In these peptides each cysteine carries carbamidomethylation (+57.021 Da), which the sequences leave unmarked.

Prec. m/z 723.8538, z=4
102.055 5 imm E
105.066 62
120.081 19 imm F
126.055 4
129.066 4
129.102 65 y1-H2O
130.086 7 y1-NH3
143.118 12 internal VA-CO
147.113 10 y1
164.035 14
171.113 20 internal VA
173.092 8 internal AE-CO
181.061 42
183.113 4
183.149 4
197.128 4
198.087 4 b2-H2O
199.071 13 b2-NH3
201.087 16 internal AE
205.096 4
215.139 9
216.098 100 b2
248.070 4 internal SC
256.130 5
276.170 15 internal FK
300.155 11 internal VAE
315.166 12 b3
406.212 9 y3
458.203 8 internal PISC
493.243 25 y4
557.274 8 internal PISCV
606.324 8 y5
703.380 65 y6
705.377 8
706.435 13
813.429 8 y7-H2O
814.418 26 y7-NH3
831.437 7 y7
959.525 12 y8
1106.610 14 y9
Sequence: SQVAELNDDDKDDEIVFKQPISCVK (prob. 90%)
Calculated monoisotopic mass: 2891.3859 Da; Precursor error: +0.1 ppm; Share of listed intensity explained: 74%; Stretches of unproven order: S1-Q2, A4-V16, C23-V24

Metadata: Organism: Homo sapiens. Proteolytic enzyme: trypsin. The spectra were recorded with HCD fragmentation.